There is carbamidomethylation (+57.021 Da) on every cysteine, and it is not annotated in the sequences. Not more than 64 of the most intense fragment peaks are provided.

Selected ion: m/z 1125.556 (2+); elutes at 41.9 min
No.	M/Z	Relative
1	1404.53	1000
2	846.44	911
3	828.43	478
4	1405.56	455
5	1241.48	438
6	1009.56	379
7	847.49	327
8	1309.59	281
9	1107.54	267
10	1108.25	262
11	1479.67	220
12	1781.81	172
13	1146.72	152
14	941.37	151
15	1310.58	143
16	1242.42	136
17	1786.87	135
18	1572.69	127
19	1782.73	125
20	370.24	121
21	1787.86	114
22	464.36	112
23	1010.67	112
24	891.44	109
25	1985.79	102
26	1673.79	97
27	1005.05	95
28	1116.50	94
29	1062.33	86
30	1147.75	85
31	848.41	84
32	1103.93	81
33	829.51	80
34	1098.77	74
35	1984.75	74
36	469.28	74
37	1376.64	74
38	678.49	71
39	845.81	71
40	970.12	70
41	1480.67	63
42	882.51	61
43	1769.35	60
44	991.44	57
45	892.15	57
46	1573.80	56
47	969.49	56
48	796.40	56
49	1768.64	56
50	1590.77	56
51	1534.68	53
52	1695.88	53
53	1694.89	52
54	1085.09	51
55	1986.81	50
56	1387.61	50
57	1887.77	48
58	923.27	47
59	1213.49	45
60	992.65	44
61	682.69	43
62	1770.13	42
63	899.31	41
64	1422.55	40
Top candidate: (+27.99)-VNAGVSSQGLYHYPATITDTK
Confidence in the match: 90%
Calculated monoisotopic mass: 2249.0964 Da | Bond coverage: 16 of 20 | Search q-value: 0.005 | Stretches of unproven order: S7-Q8, P14-A15, D19-K21
Peak labels: [(464.36, "y4"), (678.49, "y6 +TI"), (846.44, "y8 +PA"), (1009.56, "y9 +Y"), (1146.72, "y10 +H"), (1309.59, "y11 +Y"), (1422.55, "y12 +L"), (1479.67, "y13 +G"), (1694.89, "y15 +SQ"), (1781.81, "y16 +S"), (891.44, "y16++"), (969.49, "y18++ +GV"), (1005.05, "y19++ +A"), (1062.33, "y20++ +N"), (370.24, "b4"), (469.28, "b5 +V"), (828.43, "b9"), (941.37, "b10 +L"), (1241.48, "b12 +YH"), (1404.53, "b13 +Y"), (1572.69, "b15 +PA"), (1673.79, "b16 +T"), (1786.87, "b17 +I"), (1887.77, "b18 +T"), (991.44, "y9-H2O"), (1590.77, "y14-NH3"), (882.51, "y16-H2O++"), (923.27, "b10-H2O"), (1387.61, "b13-NH3"), (1768.64, "b17-H2O"), (1984.75, "b19-H2O"), (1985.79, "b19-NH3"), (1213.49, "a12"), (1376.64, "a13"), (1116.50, "precursor-H2O++"), (847.49, "y8 13C"), (1010.67, "y9 13C"), (1147.75, "y10 13C"), (1242.42, "b12 13C"), (1310.58, "y11 13C"), (1405.56, "b13 13C"), (1480.67, "y13 13C"), (1573.80, "b15 13C"), (1695.88, "y15 13C"), (1782.73, "y16 13C"), (1787.86, "b17 13C"), (1986.81, "b19-NH3 13C")]

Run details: The sample is from Verticillium longisporum. Recorded for this sample: strain: Vl43; material: culture supernatant (exoproteome); medium: simulated xylem medium; time: 4 days in test medium after 4 days pre-culture. The proteins were cleaved with trypsin. Mass spectrometer LTQ Orbitrap Velos, fragmentation CID. MS2 resolution: low (0.5 m/z tolerance).